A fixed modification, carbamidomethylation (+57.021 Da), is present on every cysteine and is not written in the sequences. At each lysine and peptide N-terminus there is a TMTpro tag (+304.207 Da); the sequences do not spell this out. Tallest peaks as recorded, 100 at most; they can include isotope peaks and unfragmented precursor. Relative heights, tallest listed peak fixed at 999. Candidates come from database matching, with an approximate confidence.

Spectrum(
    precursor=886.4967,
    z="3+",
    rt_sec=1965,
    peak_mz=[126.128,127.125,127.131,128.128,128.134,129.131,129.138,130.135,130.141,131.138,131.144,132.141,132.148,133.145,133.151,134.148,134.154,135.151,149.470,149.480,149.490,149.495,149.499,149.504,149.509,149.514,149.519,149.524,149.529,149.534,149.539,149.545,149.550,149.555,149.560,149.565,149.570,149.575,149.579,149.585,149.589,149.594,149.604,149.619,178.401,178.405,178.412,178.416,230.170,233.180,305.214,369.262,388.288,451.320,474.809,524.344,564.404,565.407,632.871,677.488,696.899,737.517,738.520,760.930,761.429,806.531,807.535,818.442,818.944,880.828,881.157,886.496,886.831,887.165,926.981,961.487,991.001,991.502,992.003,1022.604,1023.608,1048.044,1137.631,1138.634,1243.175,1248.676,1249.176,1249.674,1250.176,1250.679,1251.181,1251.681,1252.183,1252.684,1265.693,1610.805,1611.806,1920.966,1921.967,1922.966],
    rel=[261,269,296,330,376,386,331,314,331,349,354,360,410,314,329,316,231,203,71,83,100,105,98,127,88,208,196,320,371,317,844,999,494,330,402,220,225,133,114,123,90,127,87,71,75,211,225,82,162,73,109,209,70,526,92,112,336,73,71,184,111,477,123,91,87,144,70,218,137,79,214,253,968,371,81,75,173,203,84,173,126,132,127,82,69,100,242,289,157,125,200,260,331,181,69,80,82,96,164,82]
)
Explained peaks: 451.320 y1 +K, 564.404 y2 +L, 677.488 y3 +L, 806.531 y4 +E, 1022.604 y6 +SE, 1137.631 y7 +D, 1265.693 y8 +Q, 1610.805 y11 +GCQ, 1920.966 y14 +PNV, 737.517 b1 +K, 369.262 b1^2+, 474.809 b3^2+ +PN, 524.344 b4^2+ +V, 632.871 b6^2+ +GC, 696.899 b7^2+ +Q, 760.930 b8^2+ +Q, 818.442 b9^2+ +D, 991.001 b12^2+ +SEE, 880.828 precursor-17^3+, 886.496 precursor^3+, 305.214 tag ion, 126.128 tag reporter, 127.125 tag reporter, 127.131 tag reporter, 128.128 tag reporter, 128.134 tag reporter, 129.131 tag reporter, 129.138 tag reporter, 130.135 tag reporter, 130.141 tag reporter, 131.138 tag reporter, 131.144 tag reporter, 132.141 tag reporter, 132.148 tag reporter, 133.145 tag reporter, 133.151 tag reporter, 134.148 tag reporter, 134.154 tag reporter, 135.151 tag reporter, 565.407 y2 isotope, 738.520 b1 isotope, 761.429 b8^2+ isotope, 807.535 y4 isotope, 818.944 b9^2+ isotope, 881.157 precursor-17^3+ isotope, 991.502 b12^2+ isotope, 992.003 b12^2+ 2nd isotope, 1023.608 y6 isotope, 1138.634 y7 isotope, 1611.806 y11 isotope, 1921.967 y14 isotope, 1922.966 y14 2nd isotope
ID: KPNVGCQQDSEELLK
Probability correct: 0.99
Modifications: only the fixed ones; Backbone bonds with an ion: 11 of 14; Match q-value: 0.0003; Precursor neutral mass: 2656.468 Da

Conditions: Material from Homo sapiens was analysed. Sample details: strain: HCT116; material: cell lysate; extract: soluble fraction after 48-58 °C heat gradient; multiplexed treatments: water control, O-acetyl-ADP-ribose, ADP-ribose, nicotinamide, NAD, AMP (1 mM each). Protease used: trypsin. Tandem mass spectra were obtained on Orbitrap Fusion Lumos by means of HCD fragmentation.